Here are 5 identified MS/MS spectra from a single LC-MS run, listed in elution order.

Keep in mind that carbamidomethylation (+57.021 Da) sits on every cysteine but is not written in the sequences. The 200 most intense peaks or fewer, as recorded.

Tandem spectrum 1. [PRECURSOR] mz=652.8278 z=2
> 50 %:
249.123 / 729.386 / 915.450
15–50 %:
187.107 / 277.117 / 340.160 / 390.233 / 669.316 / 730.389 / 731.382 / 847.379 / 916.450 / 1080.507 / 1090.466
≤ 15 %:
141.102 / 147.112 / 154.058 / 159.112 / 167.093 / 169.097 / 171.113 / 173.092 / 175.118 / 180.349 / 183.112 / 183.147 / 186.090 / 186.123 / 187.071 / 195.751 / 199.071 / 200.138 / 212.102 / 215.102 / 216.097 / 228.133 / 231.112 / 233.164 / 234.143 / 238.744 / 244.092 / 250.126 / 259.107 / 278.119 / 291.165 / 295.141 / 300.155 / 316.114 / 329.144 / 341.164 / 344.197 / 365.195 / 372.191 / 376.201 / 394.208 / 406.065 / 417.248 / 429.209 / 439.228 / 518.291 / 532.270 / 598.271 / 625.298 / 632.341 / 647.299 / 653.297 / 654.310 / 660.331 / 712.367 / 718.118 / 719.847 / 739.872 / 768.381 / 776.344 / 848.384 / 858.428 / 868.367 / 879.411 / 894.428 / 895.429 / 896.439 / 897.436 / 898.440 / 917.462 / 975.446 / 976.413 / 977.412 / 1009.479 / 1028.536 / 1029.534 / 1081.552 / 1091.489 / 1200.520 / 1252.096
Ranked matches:
1) EFIGEPNQVGSK: very strong, 99%
PTMs: none | Molecular formula: C57H89N15O20 | Error: +0.2 ppm | Source protein: Polyketide cyclase (B9G79_01225, A0A1Z3N4F1) | Taxon: Bdellovibrio bacteriovorus | Observed mass: 1303.641 Da
Interpreted peaks: 147.112 is y(1), 234.143 is y(2), 291.165 is y(3), 390.233 is y(4), 518.291 is y(5), 729.386 is y(7), 365.195 is y(7)²⁺, 858.428 is y(8), 915.450 is y(9), 1028.536 is y(10), 277.117 is b(2), 259.107 is b(2)-H2O, 372.191 is b(3)-H2O, 429.209 is b(4)-H2O, 249.123 is a(2), 171.113 is internal IG, 187.071 is internal GE, 200.138 is internal QV-CO, 212.102 is internal PN, 228.133 is internal QV, 300.155 is internal IGE, 340.160 is internal PNQ, 439.228 is internal PNQV, 250.126 is a(2) isotope, 278.119 is b(2) isotope, 341.164 is internal PNQ isotope, 730.389 is y(7) isotope, 916.450 is y(9) isotope, 917.462 is y(9) 2nd isotope, 1029.534 is y(10) isotope

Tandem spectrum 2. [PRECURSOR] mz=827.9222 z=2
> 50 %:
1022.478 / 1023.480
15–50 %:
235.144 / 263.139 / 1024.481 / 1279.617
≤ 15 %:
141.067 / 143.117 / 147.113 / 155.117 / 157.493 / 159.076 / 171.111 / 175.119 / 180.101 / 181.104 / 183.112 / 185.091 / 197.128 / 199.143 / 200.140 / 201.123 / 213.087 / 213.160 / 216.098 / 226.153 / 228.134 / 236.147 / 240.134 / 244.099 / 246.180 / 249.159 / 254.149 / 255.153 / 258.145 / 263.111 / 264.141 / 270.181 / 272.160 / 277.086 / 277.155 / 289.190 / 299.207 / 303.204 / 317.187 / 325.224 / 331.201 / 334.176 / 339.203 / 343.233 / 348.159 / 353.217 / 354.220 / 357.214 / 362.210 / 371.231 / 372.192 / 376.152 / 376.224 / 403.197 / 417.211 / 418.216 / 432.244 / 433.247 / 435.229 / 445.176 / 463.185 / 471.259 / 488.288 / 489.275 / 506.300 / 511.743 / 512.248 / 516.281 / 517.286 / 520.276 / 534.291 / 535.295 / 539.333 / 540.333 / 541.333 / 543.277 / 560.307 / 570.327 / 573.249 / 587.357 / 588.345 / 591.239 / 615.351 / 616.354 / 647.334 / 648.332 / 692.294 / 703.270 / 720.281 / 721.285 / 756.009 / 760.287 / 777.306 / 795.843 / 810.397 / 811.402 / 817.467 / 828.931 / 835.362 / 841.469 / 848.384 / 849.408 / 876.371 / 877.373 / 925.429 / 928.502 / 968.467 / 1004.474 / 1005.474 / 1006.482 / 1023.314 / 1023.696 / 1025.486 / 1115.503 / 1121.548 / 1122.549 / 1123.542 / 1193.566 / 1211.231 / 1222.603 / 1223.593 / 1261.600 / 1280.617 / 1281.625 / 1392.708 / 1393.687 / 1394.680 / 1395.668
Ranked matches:
1) VYLGTVPDYSQEGVK: very strong, 99%
PTMs: none | Molecular formula: C75H115N17O25 | Error: +2.9 ppm | Observed mass: 1653.830 Da
Interpreted peaks: 147.113 is y(1), 246.180 is y(2), 303.204 is y(3), 432.244 is y(4), 560.307 is y(5), 647.334 is y(6), 810.397 is y(7), 925.429 is y(8), 1022.478 is y(9), 511.743 is y(9)²⁺, 1121.548 is y(10), 1222.603 is y(11), 1279.617 is y(12), 1392.708 is y(13), 263.139 is b(2), 376.224 is b(3), 534.291 is b(5), 543.277 is y(5)-NH3, 1004.474 is y(9)-H2O, 1261.600 is y(12)-H2O, 516.281 is b(5)-H2O, 615.351 is b(6)-H2O, 235.144 is a(2), 506.300 is a(5), 141.067 is internal GT-H2O, 143.117 is internal LG-CO, 159.076 is internal GT, 171.111 is internal LG, 183.112 is internal TV-H2O, 185.091 is internal PD-CO, 197.128 is internal VP, 201.123 is internal TV, 213.087 is internal PD, 216.098 is internal SQ, 240.134 is internal GTV-H2O, 249.159 is internal YL-CO, 254.149 is internal LGT-H2O, 258.145 is internal GTV, 272.160 is internal LGT, 277.155 is internal YL, 334.176 is internal YLG, 371.231 is internal LGTV, 376.152 is internal PDY, 463.185 is internal PDYS, 591.239 is internal PDYSQ, 720.281 is internal PDYSQE, 236.147 is a(2) isotope, 255.153 is internal LGT-H2O isotope, 264.141 is b(2) isotope, 512.248 is y(9)²⁺ isotope, 517.286 is b(5)-H2O isotope, 535.295 is b(5) isotope, 616.354 is b(6)-H2O isotope, 648.332 is y(6) isotope, 721.285 is internal PDYSQE isotope, 811.402 is y(7) isotope, 1005.474 is y(9)-H2O isotope, 1006.482 is y(9)-H2O 2nd isotope, 1023.480 is y(9) isotope, 1024.481 is y(9) 2nd isotope, 1025.486 is y(9) 3rd isotope, 1122.549 is y(10) isotope, 1280.617 is y(12) isotope, 1281.625 is y(12) 2nd isotope

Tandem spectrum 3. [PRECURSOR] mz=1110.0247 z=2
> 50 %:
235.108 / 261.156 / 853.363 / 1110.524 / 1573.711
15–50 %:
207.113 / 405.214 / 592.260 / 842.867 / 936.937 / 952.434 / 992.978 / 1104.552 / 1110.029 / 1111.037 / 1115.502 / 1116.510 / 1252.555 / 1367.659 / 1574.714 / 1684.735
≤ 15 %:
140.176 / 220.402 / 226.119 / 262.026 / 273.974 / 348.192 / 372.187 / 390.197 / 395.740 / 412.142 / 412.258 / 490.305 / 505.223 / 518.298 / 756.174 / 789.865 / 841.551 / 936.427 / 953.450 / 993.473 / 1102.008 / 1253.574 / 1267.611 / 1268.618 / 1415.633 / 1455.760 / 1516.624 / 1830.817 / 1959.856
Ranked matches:
1) AYLGLQGTYHYVNFSDENK: strong, 95%
PTMs: none | Molecular formula: C101H143N25O32 | Error: +0.8 ppm | Observed mass: 2218.035 Da
Interpreted peaks: 261.156 is y(2), 390.197 is y(3), 505.223 is y(4), 592.260 is y(5), 853.363 is y(7), 952.434 is y(8), 1115.502 is y(9), 1252.555 is y(10), 1415.633 is y(11), 1573.711 is y(13), 936.427 is y(16)²⁺, 992.978 is y(17)²⁺, 235.108 is b(2), 348.192 is b(3), 405.214 is b(4), 518.298 is b(5), 1104.552 is b(10), 1267.611 is b(11), 372.187 is y(3)-H2O, 1684.735 is y(14)-NH3, 842.867 is y(14)-NH3²⁺, 207.113 is a(2), 490.305 is a(5), 1110.029 is precursor²⁺, 412.258 is internal LGLQ, 936.937 is y(16)²⁺ isotope, 993.473 is y(17)²⁺ isotope, 1110.524 is precursor²⁺ isotope, 1116.510 is y(9) isotope, 1268.618 is b(11) isotope, 1574.714 is y(13) isotope

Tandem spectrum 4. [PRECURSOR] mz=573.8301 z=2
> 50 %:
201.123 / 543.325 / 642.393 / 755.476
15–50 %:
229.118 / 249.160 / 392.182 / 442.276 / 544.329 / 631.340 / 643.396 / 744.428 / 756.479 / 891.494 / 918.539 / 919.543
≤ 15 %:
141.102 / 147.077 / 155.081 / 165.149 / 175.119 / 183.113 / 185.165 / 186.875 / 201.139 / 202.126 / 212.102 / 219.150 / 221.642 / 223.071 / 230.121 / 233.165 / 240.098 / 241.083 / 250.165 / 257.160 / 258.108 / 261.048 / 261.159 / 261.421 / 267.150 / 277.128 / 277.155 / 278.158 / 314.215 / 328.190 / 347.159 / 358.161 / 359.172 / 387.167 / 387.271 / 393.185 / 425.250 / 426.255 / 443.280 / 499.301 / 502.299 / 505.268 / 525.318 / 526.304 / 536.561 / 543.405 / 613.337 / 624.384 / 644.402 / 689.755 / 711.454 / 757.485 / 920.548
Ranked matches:
1) DLYLVTPGIR: very strong, 99%
PTMs: none | Molecular formula: C53H87N13O15 | Error: +1.0 ppm | Observed mass: 1145.646 Da
Interpreted peaks: 175.119 is y(1), 442.276 is y(4), 543.325 is y(5), 642.393 is y(6), 755.476 is y(7), 918.539 is y(8), 229.118 is b(2), 392.182 is b(3), 505.268 is b(4), 425.250 is y(4)-NH3, 525.318 is y(5)-H2O, 526.304 is y(5)-NH3, 624.384 is y(6)-H2O, 201.123 is a(2), 155.081 is internal PG, 249.160 is internal LY-CO, 277.155 is internal LY, 202.126 is a(2) isotope, 230.121 is b(2) isotope, 250.165 is internal LY-CO isotope, 278.158 is internal LY isotope, 393.185 is b(3) isotope, 426.255 is y(4)-NH3 isotope, 443.280 is y(4) isotope, 544.329 is y(5) isotope, 643.396 is y(6) isotope, 644.402 is y(6) 2nd isotope, 756.479 is y(7) isotope, 757.485 is y(7) 2nd isotope, 919.543 is y(8) isotope, 920.548 is y(8) 2nd isotope
Probably co-isolated: EQFLEDLVR, charge 2, m/z 574.80; its peaks: 258.108 is b(2), 387.271 is y(3), 502.299 is y(4), 631.340 is y(5), 744.428 is y(6), 891.494 is y(7)

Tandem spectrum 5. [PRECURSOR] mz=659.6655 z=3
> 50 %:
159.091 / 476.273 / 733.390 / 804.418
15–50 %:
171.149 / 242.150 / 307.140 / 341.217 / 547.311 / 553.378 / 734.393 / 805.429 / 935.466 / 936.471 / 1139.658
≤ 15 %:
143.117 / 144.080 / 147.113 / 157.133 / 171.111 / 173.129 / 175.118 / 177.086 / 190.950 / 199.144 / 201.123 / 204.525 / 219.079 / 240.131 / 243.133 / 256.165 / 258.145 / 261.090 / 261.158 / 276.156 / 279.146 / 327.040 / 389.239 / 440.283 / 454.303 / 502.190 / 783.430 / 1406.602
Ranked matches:
1) VVGLAINDMEMAWASIEK: very strong, 99%
PTMs: none | Molecular formula: C87H141N21O27S2 | Error: -0.0 ppm | Source protein: Flagellar motor switch protein FliM (B9G79_02805, A0A1Z3N518) | Taxon: Bdellovibrio bacteriovorus | Observed mass: 1975.975 Da
Interpreted peaks: 147.113 is y(1), 276.156 is y(2), 389.239 is y(3), 476.273 is y(4), 547.311 is y(5), 733.390 is y(6), 804.418 is y(7), 935.466 is y(8), 199.144 is b(2), 256.165 is b(3), 440.283 is b(5), 553.378 is b(6), 258.145 is y(2)-H2O, 1406.602 is y(12)-H2O, 171.149 is a(2), 143.117 is internal GL-CO, 171.111 is internal GL, 173.129 is internal SI-CO, 201.123 is internal SI, 242.150 is internal GLA, 243.133 is internal IE, 261.090 is internal ME, 341.217 is internal VGLA, 159.091 is imm(W), 734.393 is y(6) isotope, 936.471 is y(8) isotope

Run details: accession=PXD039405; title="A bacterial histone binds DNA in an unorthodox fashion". Experimental condition: organism: Bdellovibrio bacteriovorus; material: cells; extract: whole cell extract; method: Q Exactive, HCD, 120 min gradient. Enzyme used for proteolysis: trypsin. Peptides were fragmented with HCD.